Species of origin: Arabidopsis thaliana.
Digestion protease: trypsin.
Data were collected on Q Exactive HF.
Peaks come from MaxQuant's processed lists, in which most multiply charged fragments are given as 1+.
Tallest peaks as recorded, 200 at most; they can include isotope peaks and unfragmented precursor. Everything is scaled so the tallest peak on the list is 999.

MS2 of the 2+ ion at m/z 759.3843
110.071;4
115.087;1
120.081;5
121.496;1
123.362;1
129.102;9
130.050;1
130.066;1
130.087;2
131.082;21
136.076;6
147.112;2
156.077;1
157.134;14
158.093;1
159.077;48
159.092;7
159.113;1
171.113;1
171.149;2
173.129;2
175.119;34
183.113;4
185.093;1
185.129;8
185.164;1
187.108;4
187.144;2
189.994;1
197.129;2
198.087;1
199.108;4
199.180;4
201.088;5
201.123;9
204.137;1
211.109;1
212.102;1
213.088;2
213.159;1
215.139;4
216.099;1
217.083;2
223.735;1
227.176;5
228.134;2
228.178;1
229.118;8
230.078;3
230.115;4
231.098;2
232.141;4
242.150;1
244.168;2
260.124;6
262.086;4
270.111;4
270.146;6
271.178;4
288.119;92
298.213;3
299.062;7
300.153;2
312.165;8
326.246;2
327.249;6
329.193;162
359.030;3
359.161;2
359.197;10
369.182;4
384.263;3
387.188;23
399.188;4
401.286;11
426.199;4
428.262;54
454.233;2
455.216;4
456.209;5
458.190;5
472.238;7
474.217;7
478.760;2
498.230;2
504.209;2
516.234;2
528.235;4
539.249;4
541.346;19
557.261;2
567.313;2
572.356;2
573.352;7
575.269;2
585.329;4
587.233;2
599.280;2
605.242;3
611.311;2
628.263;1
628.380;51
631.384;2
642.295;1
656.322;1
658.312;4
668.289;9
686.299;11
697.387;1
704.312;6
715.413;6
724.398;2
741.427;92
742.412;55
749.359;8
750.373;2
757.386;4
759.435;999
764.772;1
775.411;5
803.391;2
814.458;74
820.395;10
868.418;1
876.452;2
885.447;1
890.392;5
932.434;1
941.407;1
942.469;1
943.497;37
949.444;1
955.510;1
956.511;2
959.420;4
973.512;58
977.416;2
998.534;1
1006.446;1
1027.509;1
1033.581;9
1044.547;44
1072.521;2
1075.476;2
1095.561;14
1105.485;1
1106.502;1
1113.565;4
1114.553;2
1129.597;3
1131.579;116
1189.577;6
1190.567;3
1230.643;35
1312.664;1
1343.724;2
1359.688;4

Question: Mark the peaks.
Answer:
ion	m/z
a2	131.082
y1-NH3	158.093
b2	159.077
W immonium	159.092
internal VS-CO	159.113
internal SI-CO	173.129
y1	175.119
internal SI-H2O	183.113
internal IV-CO	185.164
internal VS	187.108
internal VP	197.129
internal AE	201.088
internal SI	201.123
internal EV-H2O	211.109
internal TE-H2O	213.088
internal IV	213.159
internal EV	229.118
internal TE	231.098
y2	232.141
a3	260.124
b3-H2O	270.111
b3	288.119
y3-NH3	312.165
y3	329.193
b4-H2O	369.182
b4	387.188
y4	428.262
b5-H2O	456.209
b5	474.217
internal STEW	504.209
y5	541.346
b6-H2O	557.261
b6	575.269
y6	628.380
b7-H2O	686.299
b7	704.312
parent-H2O(2+)	750.373
y7	814.458
b8	890.392
y8	943.497
b9-H2O	959.420
b9	977.416
y9-NH3	1027.509
y9	1044.547
y10-H2O	1113.565
y10-NH3	1114.553
y10	1131.579
b11	1189.577
y11	1230.643
y12	1359.688

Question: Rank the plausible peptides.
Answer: SAEVSTEWSIVPGR
Chance of being right: 99%
Alternative assignments: none found

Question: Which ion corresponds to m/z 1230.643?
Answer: m/z 1230.643 represents y11, namely the last 11 residues (VSTEWSIVPGR), charge 1+.

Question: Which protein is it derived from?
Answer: Protein TOC75-3, chloroplastic (TOC75-3, Q9STE8), residues 452 to 465; the same sequence is also encoded elsewhere (other genes: 3).

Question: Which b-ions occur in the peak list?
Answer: b2, b3, b4, b5, b6, b7, b8, b9 and b11.

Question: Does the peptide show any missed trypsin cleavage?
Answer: Zero.